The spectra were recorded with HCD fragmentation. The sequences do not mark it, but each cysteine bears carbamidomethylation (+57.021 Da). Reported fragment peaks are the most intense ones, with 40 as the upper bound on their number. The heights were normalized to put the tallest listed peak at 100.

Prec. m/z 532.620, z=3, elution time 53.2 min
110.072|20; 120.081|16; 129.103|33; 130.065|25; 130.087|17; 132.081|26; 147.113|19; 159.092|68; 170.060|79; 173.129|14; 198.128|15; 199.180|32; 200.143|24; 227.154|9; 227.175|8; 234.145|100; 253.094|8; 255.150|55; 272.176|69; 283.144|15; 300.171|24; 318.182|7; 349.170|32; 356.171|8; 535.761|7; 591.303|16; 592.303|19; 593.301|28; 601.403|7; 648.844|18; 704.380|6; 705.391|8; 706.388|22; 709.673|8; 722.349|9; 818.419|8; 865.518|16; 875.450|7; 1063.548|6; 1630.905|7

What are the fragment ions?
- 147.11: y1
- 234.15: y2
- 349.17: y3
- 591.30: y5
- 704.38: y6
- 818.42: y7
- 535.76: y9^2
- 592.30: y10^2
- 648.84: y11^2
- 705.39: y12^2
- 300.17: b2
- 129.10: y1-H2O
- 130.09: y1-NH3
- 875.45: b7-NH3
- 272.18: a2
- 199.18: LI-CO internal
- 227.18: LI internal
- 253.09: DH internal
- 110.07: Imm-H
- 159.09: Imm-W

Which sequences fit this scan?
WLILDHNLLEN(deam)SK
Confidence: almost certain, 99%

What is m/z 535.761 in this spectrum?
The peak at m/z 535.761 is assigned to y9^2, which represents the last 9 residues (DHNLLENSK), charge 2+.

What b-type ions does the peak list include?
b2.

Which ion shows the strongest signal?
The ion y2 gives the peak at m/z 234.145; it corresponds to the last 2 residues (SK), charge 1+.

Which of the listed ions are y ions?
y1, y2, y3, y5, y6, y7, y9, y10, y11 and y12.